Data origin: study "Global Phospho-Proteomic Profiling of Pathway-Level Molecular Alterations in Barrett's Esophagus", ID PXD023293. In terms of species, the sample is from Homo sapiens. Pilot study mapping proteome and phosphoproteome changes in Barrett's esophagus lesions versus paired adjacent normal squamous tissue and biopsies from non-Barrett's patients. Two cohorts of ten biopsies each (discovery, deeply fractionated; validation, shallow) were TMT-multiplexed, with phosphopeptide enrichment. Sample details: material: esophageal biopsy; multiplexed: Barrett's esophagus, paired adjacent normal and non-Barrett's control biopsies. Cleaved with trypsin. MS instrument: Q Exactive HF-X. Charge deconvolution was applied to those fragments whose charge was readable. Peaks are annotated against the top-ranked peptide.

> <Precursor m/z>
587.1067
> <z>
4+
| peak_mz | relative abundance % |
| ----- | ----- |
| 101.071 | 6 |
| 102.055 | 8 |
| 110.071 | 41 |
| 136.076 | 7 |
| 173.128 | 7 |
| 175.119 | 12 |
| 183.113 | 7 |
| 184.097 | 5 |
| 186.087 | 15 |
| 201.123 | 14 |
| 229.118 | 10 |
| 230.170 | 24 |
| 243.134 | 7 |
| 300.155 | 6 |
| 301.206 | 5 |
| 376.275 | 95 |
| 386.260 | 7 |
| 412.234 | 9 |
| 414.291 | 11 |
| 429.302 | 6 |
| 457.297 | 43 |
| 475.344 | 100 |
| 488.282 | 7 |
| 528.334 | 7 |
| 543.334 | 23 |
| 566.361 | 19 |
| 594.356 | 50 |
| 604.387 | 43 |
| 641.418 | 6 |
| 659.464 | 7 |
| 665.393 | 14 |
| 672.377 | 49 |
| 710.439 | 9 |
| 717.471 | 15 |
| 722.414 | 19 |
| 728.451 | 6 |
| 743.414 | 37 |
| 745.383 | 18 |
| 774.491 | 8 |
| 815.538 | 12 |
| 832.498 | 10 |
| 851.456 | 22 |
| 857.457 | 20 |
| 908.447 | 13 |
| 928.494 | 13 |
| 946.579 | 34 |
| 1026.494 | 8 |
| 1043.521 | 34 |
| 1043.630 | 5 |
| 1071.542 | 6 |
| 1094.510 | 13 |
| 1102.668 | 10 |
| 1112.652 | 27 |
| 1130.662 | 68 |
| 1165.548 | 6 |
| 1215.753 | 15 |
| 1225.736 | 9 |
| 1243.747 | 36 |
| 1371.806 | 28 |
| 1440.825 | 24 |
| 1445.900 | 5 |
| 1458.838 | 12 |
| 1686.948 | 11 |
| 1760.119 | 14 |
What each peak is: 475.344 is y(2); 376.275 is y(1); 1130.662 is b(6); 1243.747 is b(7); 946.579 is b(4); 1371.806 is b(8); 1112.652 is b(6)-H2O; 230.170 is tag ion; 1440.825 is b(9)-H2O; 1215.753 is y(9); 201.123 is int(SI); 1458.838 is b(9); 815.538 is b(3); 1686.948 is b(11); 229.118 is int(EV); 1102.668 is y(8); 1225.736 is b(7)-H2O; 774.491 is y(5); 102.055 is immonium E; 183.113 is int(SI-H2O); 659.464 is y(4); 173.128 is int(SI-CO); 101.071 is immonium Q; 300.155 is int(LDA); 1043.630 is b(5)
Matches:
#1 [TMT6plex]-K[TMT6plex]EVMPSIQSLDALVK[TMT6plex]: 0.99
Calculated monoisotopic mass: 2344.4008 Da
Bonds covered: 11 of 14
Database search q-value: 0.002
Source protein: Gastrokine-1 (GKN1, Q9NS71)
Protein positions: 88-102
Neutral mass: 2344.398 Da
Termini: one end was not made by the enzyme